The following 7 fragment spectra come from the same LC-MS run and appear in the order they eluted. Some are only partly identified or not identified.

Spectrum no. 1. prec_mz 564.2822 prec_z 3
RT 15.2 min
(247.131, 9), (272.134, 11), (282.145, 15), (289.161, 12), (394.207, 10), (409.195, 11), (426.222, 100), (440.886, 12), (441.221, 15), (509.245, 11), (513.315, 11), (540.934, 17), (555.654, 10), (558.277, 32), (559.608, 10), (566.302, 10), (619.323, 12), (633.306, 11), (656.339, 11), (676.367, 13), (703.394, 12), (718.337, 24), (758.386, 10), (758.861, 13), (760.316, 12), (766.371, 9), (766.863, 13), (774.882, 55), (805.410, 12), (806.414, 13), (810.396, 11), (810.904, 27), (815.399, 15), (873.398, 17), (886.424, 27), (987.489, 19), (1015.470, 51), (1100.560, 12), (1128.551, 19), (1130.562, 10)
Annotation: y3 = 426.222 | y12++ = 774.882 | b9 = 1015.470 | prec-H2O+++ = 558.277 | b8 = 886.424 | y11++ = 718.337 | b10 = 1128.551 | y4++ = 282.145 | b13++ = 758.861 | y5 = 676.367 | y6 = 805.410 | y2 = 289.161 | a10 = 1100.560 | y2-NH3 = 272.134 | y8-H2O++ = 509.245 | b11++ = 633.306 | b6 = 656.339 | y3-NH3 = 409.195 | y13++ = 810.396 | y6-H2O++ = 394.207 | y12-NH3++ = 766.371
Ranked matches: {"AALDRETEELHHNR": 0.99}
Share of listed intensity explained: 65% | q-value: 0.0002 | Observed mass: 1689.825 Da

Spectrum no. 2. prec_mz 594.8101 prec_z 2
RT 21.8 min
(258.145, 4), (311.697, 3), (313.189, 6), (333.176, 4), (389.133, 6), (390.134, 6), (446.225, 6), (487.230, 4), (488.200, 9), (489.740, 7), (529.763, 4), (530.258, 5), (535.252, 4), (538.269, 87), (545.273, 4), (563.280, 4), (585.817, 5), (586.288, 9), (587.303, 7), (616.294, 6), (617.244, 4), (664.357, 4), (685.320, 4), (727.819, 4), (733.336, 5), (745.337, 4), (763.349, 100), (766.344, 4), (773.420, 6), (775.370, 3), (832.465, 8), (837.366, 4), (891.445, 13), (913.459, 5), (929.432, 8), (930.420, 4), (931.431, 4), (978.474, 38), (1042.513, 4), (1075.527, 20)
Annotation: y6 = 763.349 | y9++ = 538.269 | y8 = 978.474 | y9 = 1075.527 | y7 = 891.445 | prec-NH3++ = 586.288 | PMC[+57.0215]V internal = 488.200 | y8++ = 489.740 | y7++ = 446.225 | PSK internal = 313.189 | PMC[+57.0215] internal = 389.133 | b8 = 913.459 | PMC[+57.0215]VE internal = 617.244 | y2-H2O = 258.145 | y6-H2O = 745.337 | y4 = 535.252 | b9 = 1042.513 | y9-NH3++ = 529.763
Ranked matches: {"IPSKPMC[+57.0215]VEK": 0.99}
Share of listed intensity explained: 76% | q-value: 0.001 | Observed mass: 1187.606 Da

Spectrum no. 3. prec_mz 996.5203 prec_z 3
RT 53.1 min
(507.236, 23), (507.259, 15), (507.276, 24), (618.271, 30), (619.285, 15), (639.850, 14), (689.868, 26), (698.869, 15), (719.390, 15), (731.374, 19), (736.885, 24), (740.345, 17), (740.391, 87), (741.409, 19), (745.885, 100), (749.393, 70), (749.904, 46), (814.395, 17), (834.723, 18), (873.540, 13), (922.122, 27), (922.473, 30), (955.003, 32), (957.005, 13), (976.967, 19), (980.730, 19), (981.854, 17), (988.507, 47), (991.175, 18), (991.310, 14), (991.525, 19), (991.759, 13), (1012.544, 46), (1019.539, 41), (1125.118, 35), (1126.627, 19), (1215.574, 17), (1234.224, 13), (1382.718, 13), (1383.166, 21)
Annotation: -
Ranked matches: unidentified
Observed mass: 2986.539 Da

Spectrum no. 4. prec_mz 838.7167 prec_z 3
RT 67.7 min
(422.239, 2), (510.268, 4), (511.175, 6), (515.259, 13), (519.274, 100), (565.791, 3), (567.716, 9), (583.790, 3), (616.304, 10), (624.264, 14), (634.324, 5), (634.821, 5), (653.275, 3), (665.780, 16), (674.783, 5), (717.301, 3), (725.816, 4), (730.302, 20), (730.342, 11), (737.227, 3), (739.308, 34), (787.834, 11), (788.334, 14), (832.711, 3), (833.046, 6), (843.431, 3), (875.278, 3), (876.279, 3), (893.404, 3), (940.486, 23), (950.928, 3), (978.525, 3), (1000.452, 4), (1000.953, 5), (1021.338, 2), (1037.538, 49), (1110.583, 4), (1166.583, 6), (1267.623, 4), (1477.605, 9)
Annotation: y9++ = 519.274 | y9 = 1037.538 | b12++ = 739.308 | y8 = 940.486 | b12-H2O++ = 730.302 | b11-H2O++ = 665.780 | b13++ 13C = 788.334 | b10++ = 624.264 | y4 = 515.259 | b13++ = 787.834 | y6 = 730.342 | y5 = 616.304 | b9++ = 567.716 | b12 = 1477.605 | b8++ = 511.175 | prec-NH3+++ = 833.046 | y10 = 1166.583 | y11++ 13C = 634.821 | b11++ = 674.783 | y11++ = 634.324 | b17++ 13C = 1000.953 | y11 = 1267.623 | b17++ = 1000.452 | y9-H2O++ = 510.268 | y7 = 843.431 | prec-H2O+++ = 832.711 | y10++ = 583.790 | b6 = 737.227 | b8 = 1021.338 | PPLN internal = 422.239
Ranked matches: {"C[+39.9949]DPEDHHFLLTEPPLNTPENR": 0.65, "other": 0.35}
Observed mass: 2513.128 Da

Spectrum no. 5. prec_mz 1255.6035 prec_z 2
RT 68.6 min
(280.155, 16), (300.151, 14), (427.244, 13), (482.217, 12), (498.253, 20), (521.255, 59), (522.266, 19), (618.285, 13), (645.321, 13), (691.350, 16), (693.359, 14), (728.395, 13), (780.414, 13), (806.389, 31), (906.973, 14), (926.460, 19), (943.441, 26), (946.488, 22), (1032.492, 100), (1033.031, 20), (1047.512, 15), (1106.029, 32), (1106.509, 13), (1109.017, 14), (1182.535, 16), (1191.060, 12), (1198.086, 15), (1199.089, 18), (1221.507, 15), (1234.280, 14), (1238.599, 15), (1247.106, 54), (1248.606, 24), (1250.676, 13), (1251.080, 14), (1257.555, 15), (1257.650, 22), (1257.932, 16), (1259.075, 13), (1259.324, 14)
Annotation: y5 = 521.255 | prec-NH3++ = 1247.106 | y8 = 806.389 | y9 = 943.441 | b9-H2O = 926.460 | y7 = 691.350 | b23++ = 1182.535 | y23-H2O++ = 1198.086 | b22-H2O++ = 1109.017
Ranked matches: {"N[-17.0265]SIFVLSEAMGVAQHHDAVSGTEK": 0.20, "NSIFVLSEAMGVAQ[-17.0265]HHDAVSGTEK": 0.15, "other": 0.65}
Positional isomers that this scan does not fully resolve.
Observed mass: 2509.192 Da

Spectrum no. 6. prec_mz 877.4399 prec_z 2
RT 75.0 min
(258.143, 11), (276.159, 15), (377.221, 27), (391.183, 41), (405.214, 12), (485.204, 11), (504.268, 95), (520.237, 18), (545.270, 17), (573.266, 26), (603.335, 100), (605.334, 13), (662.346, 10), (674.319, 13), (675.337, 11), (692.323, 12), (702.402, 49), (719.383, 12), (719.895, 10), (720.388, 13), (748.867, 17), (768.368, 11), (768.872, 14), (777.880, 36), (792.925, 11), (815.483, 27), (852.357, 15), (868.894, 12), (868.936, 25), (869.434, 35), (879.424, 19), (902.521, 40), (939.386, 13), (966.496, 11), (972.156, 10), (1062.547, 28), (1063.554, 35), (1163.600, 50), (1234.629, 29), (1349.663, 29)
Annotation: -
Ranked matches: unknown
Observed mass: 1752.865 Da

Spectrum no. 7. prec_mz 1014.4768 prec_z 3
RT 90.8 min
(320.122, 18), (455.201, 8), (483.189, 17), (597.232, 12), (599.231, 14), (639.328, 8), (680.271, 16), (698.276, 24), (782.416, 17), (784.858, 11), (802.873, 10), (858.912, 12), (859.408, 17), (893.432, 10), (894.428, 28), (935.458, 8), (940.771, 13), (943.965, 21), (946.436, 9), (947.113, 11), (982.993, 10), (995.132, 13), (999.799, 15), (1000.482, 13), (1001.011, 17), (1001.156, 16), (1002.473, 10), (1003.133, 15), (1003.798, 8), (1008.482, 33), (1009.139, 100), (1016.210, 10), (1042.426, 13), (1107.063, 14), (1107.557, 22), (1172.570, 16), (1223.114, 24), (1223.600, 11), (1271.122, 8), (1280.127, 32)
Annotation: prec-H2O+++ = 1008.482 | y16++ = 894.428 | y20++ 13C = 1107.557 | y17++ = 943.965 | b3 = 320.122 | y7 = 782.416 | y15++ 13C = 859.408 | y20++ = 1107.063 | b9 = 1042.426 | y15++ = 858.912 | y17-NH3++ = 935.458
Ranked matches: {"GFDFNTM[+15.9949]NVLVALEQQSPDIAQAVHEK plus an aluminium ion in place of three protons (+23.958 Da), site not determined": 0.40, "other": 0.60}
Observed mass: 3040.409 Da

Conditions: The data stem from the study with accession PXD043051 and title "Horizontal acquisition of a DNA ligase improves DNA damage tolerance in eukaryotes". Derived from Adineta vaga. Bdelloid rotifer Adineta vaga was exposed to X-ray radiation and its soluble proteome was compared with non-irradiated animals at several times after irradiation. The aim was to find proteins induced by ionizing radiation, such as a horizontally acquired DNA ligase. Experimental condition: material: whole animal soluble protein extract. Proteolysis: trypsin. Measurements were performed with timsTOF Pro as the instrument.